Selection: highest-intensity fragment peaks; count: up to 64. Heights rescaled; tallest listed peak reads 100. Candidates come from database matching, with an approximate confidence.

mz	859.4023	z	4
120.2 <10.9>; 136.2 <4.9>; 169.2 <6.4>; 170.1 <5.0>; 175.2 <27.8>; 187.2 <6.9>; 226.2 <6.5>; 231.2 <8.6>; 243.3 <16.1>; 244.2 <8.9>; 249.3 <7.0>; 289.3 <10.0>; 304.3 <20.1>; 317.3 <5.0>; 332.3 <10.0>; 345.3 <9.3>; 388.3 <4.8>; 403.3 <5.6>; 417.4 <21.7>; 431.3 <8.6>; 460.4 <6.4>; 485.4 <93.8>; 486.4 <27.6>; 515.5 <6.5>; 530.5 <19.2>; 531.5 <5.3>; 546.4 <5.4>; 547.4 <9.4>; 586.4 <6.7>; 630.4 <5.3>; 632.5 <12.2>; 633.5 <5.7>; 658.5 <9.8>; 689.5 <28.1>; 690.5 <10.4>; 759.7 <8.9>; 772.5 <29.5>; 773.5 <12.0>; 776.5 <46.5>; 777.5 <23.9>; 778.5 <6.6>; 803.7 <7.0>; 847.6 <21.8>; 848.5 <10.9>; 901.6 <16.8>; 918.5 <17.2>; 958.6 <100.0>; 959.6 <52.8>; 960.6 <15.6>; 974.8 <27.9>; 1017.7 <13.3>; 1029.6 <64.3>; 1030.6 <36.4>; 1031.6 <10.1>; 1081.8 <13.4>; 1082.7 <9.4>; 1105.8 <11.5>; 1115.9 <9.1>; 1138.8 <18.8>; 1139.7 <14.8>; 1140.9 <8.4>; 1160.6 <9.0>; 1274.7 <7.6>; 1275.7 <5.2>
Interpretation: VM[+15.9949]TDVAGNPEEERRAEFYHQPWSQEAVSR, 0.75
Measured neutral mass: 3433.580 Da
Fragment annotation: y1 175.2, y6 689.5, y6^2 345.3, y7 776.5, y9^2 530.5, y18^2 1138.8, y18^3 759.7, y24^3 958.6, y26^3 1029.6, b6^2 317.3, b17^2 974.8, imm F 120.2, imm Y 136.2, y7 iso1 777.5

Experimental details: Sample species: Homo sapiens. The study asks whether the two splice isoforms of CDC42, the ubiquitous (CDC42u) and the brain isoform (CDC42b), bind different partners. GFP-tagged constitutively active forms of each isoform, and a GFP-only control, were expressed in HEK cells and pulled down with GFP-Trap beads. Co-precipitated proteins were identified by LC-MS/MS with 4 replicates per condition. Proteins were proteolysed with trypsin. Peptides were fragmented with HCD and the spectra were recorded on Orbitrap Fusion. The fragment scans are low resolution (about ±0.5 m/z).